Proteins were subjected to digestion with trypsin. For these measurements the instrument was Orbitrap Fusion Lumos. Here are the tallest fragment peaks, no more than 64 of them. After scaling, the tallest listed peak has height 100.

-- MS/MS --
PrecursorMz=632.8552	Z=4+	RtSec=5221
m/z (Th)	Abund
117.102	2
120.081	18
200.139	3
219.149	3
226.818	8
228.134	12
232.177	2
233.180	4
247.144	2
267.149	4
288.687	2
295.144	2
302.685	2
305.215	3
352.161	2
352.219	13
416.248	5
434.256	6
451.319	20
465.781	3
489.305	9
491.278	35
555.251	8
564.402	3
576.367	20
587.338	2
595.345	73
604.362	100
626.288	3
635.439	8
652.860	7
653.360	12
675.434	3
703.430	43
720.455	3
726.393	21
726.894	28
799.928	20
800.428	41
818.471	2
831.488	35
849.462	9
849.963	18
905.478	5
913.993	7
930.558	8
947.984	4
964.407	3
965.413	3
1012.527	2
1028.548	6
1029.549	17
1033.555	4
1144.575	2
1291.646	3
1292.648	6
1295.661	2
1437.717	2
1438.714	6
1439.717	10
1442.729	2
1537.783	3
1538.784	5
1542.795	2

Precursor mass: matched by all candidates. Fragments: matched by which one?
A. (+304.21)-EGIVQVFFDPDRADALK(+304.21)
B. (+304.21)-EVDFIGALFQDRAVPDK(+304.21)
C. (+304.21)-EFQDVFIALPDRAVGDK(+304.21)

Choose A, (+304.21)-EGIVQVFFDPDRADALK(+304.21). Matched b and y ions per candidate: 15 for A, 2 for B and 2 for C.

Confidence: almost certain
Labelled peaks: 120.081: imm. F, 200.139: int VQ-CO, 219.149: int VF-CO, 228.134: int VQ, 247.144: int VF, 267.149: int FF-CO, 295.144: int FF, 305.215: whole tag, 434.256: b_1, 451.319: y_1, 489.305: y_6++, 491.278: b_2, 555.251: int PDRAD, 564.402: y_2, 576.367: a_3, 595.345: y_8++, 604.362: b_3, 626.288: int PDRADA, 635.439: y_3, 652.860: y_9++, 675.434: a_4, 703.430: b_4, 726.393: y_10++, 726.894: y_10++ isotope, 799.928: y_11++, 831.488: b_5, 849.462: y_12++, 930.558: b_6